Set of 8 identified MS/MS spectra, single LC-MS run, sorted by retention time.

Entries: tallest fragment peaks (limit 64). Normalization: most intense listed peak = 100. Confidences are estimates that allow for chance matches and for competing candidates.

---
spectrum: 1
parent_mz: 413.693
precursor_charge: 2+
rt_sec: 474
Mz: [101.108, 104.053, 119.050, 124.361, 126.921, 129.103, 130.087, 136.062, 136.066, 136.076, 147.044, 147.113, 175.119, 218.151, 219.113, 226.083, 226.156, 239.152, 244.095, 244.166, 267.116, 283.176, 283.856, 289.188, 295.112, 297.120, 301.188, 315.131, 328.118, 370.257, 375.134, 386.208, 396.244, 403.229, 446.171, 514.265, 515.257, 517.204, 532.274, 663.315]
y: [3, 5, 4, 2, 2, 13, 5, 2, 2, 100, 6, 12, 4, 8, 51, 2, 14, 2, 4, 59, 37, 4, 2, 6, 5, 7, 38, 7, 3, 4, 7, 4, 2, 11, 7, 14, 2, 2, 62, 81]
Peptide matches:
1. YMENAAK - near certain
Cleavages seen: 6 of 6
Species: Methanococcus maripaludis
Order not fixed by the main ion series: none
Annotated peaks: K immonium at 101.108 | M immonium at 104.053 | y_1-H2O at 129.103 | y_1-NH3 at 130.087 | Y immonium at 136.076 | y_1 at 147.113 | y_2 at 218.151 | internal EN-H2O at 226.083 | internal EN at 244.095 | a_2 at 267.116 | y_3 at 289.188 | b_2 at 295.112 | internal ENA-H2O at 297.120 | internal ENA at 315.131 | internal MEN at 375.134 | y_4-NH3 at 386.208 | y_4 at 403.229 | internal MENA at 446.171 | y_5-H2O at 514.265 | y_5 at 532.274 | y_6 at 663.315

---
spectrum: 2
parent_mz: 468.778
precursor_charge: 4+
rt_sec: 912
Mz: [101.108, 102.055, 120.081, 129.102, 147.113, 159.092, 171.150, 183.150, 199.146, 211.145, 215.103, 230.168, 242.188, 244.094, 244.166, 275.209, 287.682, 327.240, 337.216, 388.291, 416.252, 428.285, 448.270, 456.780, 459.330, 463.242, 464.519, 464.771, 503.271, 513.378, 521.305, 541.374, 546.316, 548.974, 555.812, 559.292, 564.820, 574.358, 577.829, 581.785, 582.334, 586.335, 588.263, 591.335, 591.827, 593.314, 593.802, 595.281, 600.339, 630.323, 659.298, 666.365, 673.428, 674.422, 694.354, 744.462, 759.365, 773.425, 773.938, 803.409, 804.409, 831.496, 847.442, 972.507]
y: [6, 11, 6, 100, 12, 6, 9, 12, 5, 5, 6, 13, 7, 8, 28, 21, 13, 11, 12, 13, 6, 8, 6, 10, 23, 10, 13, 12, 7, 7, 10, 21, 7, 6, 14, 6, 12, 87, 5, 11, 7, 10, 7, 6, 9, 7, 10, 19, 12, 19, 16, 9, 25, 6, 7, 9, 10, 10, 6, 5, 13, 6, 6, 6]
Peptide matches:
1. KVVTIKQDESAVDALKK - near certain
Cleavages seen: 13 of 16
Species: Methanococcus maripaludis
Order not fixed by the main ion series: K1-V2, K6-D8
Annotated peaks: a_1 at 101.108 | E immonium at 102.055 | y_1-H2O at 129.102 | y_1 at 147.113 | internal VV-CO at 171.150 | internal VV at 199.146 | b_2-NH3 at 211.145 | internal VD at 215.103 | y_4++ at 230.168 | internal IK at 242.188 | internal QD at 244.094 | y_2 at 275.209 | y_5++ at 287.682 | b_3 at 327.240 | y_6++ at 337.216 | y_3 at 388.291 | y_8++ at 416.252 | b_4 at 428.285 | b_8-NH3++ at 448.270 | b_8++ at 456.780 | y_4 at 459.330 | p-NH3++++ at 464.519 | p-NH3++++ 13C at 464.771 | a_5 at 513.378 | b_9++ at 521.305 | b_5 at 541.374 | y_15+++ at 548.974 | b_10-H2O++ at 555.812 | b_10++ at 564.820 | y_5 at 574.358 | b_11-H2O++ at 591.335 | b_11-NH3++ at 591.827 | y_11-H2O++ at 593.314 | y_11-NH3++ at 593.802 | b_11++ at 600.339 | y_12++ at 666.365 | y_6 at 673.428 | y_7 at 744.462 | y_14++ at 773.425 | y_8 at 831.496
Likely also present: RKFNTEAWEPK (3+, m/z 469.25): y_2 at 244.166 | b_4 at 546.316 | y_4 at 559.292 | y_5 at 630.323 | y_6 at 759.365 | b_7 at 847.442

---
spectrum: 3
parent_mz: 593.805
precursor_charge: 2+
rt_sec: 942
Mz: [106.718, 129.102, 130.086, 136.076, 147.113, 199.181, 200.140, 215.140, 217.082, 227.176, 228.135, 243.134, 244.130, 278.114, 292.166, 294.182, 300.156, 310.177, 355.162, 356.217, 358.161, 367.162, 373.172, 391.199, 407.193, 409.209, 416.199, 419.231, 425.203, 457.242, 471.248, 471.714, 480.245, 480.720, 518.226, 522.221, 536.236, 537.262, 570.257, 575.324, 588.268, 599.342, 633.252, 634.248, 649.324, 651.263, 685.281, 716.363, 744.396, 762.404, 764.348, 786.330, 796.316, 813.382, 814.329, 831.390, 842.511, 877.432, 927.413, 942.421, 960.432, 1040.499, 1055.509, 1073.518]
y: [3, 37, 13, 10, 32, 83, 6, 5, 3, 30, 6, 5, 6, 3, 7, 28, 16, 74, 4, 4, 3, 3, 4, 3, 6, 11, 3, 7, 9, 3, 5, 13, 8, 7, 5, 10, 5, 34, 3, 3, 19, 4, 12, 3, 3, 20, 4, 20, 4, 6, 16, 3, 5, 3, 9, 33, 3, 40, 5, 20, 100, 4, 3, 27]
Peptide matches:
1. LLEDKYDYK - near certain
Cleavages seen: 8 of 8
Species: Methanococcus maripaludis
Order not fixed by the main ion series: none
Annotated peaks: y_1-H2O at 129.102 | y_1-NH3 at 130.086 | Y immonium at 136.076 | y_1 at 147.113 | a_2 at 199.181 | internal LE-CO at 215.140 | b_2 at 227.176 | internal LE at 243.134 | internal DK at 244.130 | y_2-H2O at 292.166 | y_2 at 310.177 | internal EDK-H2O at 355.162 | b_3 at 356.217 | internal LED at 358.161 | internal EDK at 373.172 | y_3-H2O at 407.193 | y_6++ at 416.199 | y_3 at 425.203 | b_4 at 471.248 | y_7-H2O++ at 471.714 | y_7++ at 480.720 | internal DKYD at 522.221 | internal EDKY at 536.236 | y_8++ at 537.262 | y_4-H2O at 570.257 | y_4 at 588.268 | b_5 at 599.342 | y_5 at 716.363 | b_6-H2O at 744.396 | b_6 at 762.404 | y_6-H2O at 813.382 | y_6 at 831.390 | b_7 at 877.432 | y_7-H2O at 942.421 | y_7 at 960.432 | b_8 at 1040.499 | y_8-H2O at 1055.509 | y_8 at 1073.518

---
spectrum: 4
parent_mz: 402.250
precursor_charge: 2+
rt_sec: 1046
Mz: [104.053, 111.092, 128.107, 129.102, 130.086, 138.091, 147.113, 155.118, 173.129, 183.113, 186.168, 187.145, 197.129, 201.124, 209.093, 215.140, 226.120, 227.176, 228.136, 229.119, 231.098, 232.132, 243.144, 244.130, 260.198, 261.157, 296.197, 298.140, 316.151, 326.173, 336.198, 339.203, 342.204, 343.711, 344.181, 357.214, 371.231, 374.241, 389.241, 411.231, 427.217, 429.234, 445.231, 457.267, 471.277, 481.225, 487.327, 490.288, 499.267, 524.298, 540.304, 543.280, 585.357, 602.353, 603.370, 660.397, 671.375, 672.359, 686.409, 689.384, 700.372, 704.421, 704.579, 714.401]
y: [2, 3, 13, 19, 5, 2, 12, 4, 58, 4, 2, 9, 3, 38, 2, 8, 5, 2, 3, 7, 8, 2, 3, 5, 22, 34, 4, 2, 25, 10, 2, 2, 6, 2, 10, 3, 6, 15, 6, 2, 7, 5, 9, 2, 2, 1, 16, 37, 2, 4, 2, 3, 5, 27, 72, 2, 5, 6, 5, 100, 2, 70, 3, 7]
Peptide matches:
1. VTITEIK - near certain
Cleavages seen: 6 of 6
Species: Methanococcus maripaludis
Order not fixed by the main ion series: none
Annotated peaks: y_1-H2O at 129.102 | y_1-NH3 at 130.086 | y_1 at 147.113 | a_2 at 173.129 | b_2-H2O at 183.113 | internal TI-CO at 187.145 | internal TI-H2O at 197.129 | b_2 at 201.124 | internal TI at 215.140 | internal TE at 231.098 | y_2 at 260.198 | b_3-H2O at 296.197 | internal ITE-H2O at 326.173 | y_6-H2O++ at 343.711 | internal ITE at 344.181 | y_3-H2O at 371.231 | y_3 at 389.241 | internal TITE at 445.231 | internal ITEI at 457.267 | y_4 at 490.288 | y_5-H2O at 585.357 | y_5 at 603.370 | y_6-H2O at 686.409 | y_6 at 704.421

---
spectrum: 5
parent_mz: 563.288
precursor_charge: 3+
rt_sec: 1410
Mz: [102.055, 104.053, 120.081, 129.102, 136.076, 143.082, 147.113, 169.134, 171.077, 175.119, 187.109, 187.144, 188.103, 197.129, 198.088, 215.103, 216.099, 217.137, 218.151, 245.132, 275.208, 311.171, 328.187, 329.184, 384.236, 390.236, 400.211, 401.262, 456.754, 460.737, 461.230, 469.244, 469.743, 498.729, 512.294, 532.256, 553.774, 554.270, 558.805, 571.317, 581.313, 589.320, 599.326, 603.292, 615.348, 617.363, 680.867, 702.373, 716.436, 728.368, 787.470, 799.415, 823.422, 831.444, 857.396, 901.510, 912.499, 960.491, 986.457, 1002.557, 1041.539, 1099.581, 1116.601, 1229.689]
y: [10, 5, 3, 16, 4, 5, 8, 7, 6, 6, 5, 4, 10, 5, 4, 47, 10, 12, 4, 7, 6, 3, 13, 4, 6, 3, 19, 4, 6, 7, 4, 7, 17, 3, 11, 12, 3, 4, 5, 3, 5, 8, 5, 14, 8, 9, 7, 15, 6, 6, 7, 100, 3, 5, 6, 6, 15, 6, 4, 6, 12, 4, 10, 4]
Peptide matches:
1. RGVAQSEEEIEEIAK - very likely
Cleavages seen: 9 of 14
Species: Methanococcus maripaludis
Order not fixed by the main ion series: R1-A4, E11-I13
Annotated peaks: E immonium at 102.055 | y_1-H2O at 129.102 | y_1 at 147.113 | y_2 at 218.151 | b_4 at 384.236 | b_5 at 512.294 | b_6-H2O at 581.313 | y_5 at 589.320 | b_6 at 599.326 | b_7 at 728.368 | y_7 at 831.444 | y_8 at 960.491 | b_9 at 986.457

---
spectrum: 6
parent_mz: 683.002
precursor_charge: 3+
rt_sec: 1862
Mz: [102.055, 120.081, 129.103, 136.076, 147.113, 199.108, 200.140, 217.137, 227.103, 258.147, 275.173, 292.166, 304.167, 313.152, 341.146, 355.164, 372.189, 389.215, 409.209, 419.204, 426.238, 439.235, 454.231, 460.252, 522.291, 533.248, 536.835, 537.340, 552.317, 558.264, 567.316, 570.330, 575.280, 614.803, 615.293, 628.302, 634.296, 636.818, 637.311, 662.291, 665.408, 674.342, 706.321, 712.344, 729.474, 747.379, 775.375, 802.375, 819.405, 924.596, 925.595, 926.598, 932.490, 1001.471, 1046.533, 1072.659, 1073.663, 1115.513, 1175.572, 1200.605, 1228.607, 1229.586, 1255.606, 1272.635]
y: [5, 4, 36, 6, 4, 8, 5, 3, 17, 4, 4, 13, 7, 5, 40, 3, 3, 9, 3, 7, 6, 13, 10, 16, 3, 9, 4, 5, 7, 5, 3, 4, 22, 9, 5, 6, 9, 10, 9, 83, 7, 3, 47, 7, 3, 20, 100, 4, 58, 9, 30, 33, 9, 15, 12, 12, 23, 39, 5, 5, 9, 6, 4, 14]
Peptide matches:
1. RFDNEIPENILMDANQK - near certain
Cleavages seen: 14 of 16
Order not fixed by the main ion series: R1-D3
Annotated peaks: E immonium at 102.055 | F immonium at 120.081 | y_1-H2O at 129.103 | y_1 at 147.113 | internal PE-CO at 199.108 | internal PE at 227.103 | y_2-NH3 at 258.147 | y_2 at 275.173 | internal PEN at 341.146 | y_3-NH3 at 372.189 | y_3 at 389.215 | b_3 at 419.204 | internal NEIP at 454.231 | y_4 at 460.252 | b_4 at 533.248 | b_9++ at 558.264 | internal PENIL at 567.316 | y_5 at 575.280 | b_10++ at 614.803 | y_11-NH3++ at 628.302 | a_5 at 634.296 | y_11++ at 636.818 | b_5 at 662.291 | y_6 at 706.321 | a_6 at 747.379 | b_6 at 775.375 | y_7-NH3 at 802.375 | y_7 at 819.405 | y_8 at 932.490 | b_8 at 1001.471 | y_9 at 1046.533 | b_9 at 1115.513 | y_10 at 1175.572 | a_10 at 1200.605 | b_10 at 1228.607 | y_11-NH3 at 1255.606 | y_11 at 1272.635

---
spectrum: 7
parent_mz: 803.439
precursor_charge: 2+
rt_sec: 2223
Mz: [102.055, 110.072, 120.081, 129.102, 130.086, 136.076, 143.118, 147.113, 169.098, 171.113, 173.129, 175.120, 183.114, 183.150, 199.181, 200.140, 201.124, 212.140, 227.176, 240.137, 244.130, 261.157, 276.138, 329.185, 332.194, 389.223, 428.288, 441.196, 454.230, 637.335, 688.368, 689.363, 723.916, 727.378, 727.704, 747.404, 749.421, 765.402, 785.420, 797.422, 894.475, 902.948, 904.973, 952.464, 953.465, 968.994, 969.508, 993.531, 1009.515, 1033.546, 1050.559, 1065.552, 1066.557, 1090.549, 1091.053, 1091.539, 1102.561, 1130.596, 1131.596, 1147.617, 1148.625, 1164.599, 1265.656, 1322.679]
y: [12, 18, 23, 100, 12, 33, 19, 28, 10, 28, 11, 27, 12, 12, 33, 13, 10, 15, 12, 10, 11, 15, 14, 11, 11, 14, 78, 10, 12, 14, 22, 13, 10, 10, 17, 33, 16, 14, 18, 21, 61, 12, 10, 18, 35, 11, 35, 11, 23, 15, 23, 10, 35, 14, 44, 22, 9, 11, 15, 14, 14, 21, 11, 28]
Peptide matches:
1. VAIGTNGVFGFDPAIK - near certain
Cleavages seen: 10 of 15
Species: Methanococcus maripaludis
Order not fixed by the main ion series: V1-A2, G10-D12, P13-I15
Annotated peaks: F immonium at 120.081 | y_1-H2O at 129.102 | y_1-NH3 at 130.086 | a_2 at 143.118 | y_1 at 147.113 | b_2 at 171.113 | y_4 at 428.288 | y_7 at 747.404 | y_8 at 894.475 | y_9 at 993.531 | y_10-NH3 at 1033.546 | y_10 at 1050.559 | y_11 at 1164.599 | y_12 at 1265.656 | y_13 at 1322.679

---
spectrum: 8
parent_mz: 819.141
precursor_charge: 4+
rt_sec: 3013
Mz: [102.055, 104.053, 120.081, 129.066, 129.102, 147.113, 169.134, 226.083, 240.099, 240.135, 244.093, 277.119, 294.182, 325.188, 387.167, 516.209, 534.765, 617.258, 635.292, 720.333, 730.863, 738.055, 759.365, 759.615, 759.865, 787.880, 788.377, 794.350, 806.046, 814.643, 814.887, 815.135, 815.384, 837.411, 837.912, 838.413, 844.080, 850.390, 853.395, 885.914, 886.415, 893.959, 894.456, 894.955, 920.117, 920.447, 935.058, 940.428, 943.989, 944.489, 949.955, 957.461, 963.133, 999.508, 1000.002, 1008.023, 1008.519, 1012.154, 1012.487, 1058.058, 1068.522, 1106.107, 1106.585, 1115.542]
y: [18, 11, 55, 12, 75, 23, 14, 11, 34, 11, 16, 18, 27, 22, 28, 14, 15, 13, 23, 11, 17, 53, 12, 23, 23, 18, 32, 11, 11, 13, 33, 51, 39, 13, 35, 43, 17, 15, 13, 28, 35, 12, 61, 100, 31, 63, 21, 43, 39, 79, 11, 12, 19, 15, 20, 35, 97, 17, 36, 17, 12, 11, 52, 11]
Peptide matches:
1. (-17.03)-QQFETQLKEMEKAIEEMEKSDSEEVFK - near certain
Cleavages seen: 14 of 26
Species: Methanococcus maripaludis
Order not fixed by the main ion series: Q1-Q2, Q6-L7, K8-E9, M10-E11, I14-E18, D21-V25
Annotated peaks: E immonium at 102.055 | M immonium at 104.053 | F immonium at 120.081 | y_1-H2O at 129.102 | y_1 at 147.113 | b_2 at 240.099 | y_2 at 294.182 | b_3 at 387.167 | b_4 at 516.209 | y_9++ at 534.765 | b_5 at 617.258 | y_18+++ at 720.333 | y_25++++ at 759.365 | y_25++++ 13C at 759.615 | y_25++++ 13C2 at 759.865 | b_13++ at 787.880 | b_13++ 13C at 788.377 | y_20+++ at 806.046 | p-H2O++++ at 814.643 | p-NH3++++ at 814.887 | p-NH3++++ 13C at 815.135 | p-NH3++++ 13C2 at 815.384 | y_14++ at 850.390 | y_7 at 853.395 | y_15++ at 885.914 | y_15++ 13C at 886.415 | y_23+++ at 920.117 | y_23+++ 13C at 920.447 | y_8 at 940.428 | y_16++ at 949.955 | y_24+++ at 963.133 | y_25+++ at 1012.154 | y_25+++ 13C at 1012.487 | y_9 at 1068.522 | b_9 at 1115.542

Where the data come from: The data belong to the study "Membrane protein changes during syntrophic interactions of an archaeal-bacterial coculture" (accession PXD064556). The study's record names Nitratidesulfovibrio vulgaris str. Hildenborough and Methanococcus maripaludis S2. The sample: treatment: monoculture; material: whole cells; medium: CCMA medium, anaerobic, 37 °C; time: stationary phase. Proteolysis was carried out with trypsin. Run on Orbitrap Exploris 480, fragmented with HCD.